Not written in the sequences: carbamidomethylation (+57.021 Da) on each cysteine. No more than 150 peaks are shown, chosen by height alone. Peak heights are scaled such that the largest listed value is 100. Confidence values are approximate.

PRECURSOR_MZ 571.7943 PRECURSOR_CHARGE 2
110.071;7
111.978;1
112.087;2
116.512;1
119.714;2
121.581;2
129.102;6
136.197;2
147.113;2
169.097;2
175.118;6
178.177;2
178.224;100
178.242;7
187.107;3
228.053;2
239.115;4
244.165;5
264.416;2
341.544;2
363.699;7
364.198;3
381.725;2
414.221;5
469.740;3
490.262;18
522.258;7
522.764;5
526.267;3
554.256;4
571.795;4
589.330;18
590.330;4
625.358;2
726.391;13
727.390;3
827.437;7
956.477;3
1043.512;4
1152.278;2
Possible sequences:
1) VSETHVSVER (high, 99%)
Formula: C47H79N15O18
Calculated monoisotopic mass: 1141.5728 Da
Explained intensity: 48%
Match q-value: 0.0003
Observed mass: 1141.574 Da
Stretches of unproven order: S7-E9
Peak annotations: 175.118 = y1 +R; 490.262 = y4 +SVE; 589.330 = y5 +V; 726.391 = y6 +H; 363.699 = y6++; 827.437 = y7 +T; 414.221 = y7++; 956.477 = y8 +E; 1043.512 = y9 +S; 522.258 = y9++; 187.107 = b2 +VS; 554.256 = b5 +ETH; 469.740 = y8-H2O++; 169.097 = b2-H2O; 571.795 = precursor++; 239.115 = internal TH; 110.071 = imm H; 112.087 = imm R-NH3; 364.198 = y6++ isotope; 522.764 = y9++ isotope; 590.330 = y5 isotope; 727.390 = y6 isotope

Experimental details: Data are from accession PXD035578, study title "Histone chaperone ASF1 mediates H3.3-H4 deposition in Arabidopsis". The sample originates from Arabidopsis thaliana. Experimental condition: strain: Col-0; method: IP-MS, 140 min gradient, Orbitrap. Enzymatic digestion was performed using trypsin. The data were collected using HCD fragmentation.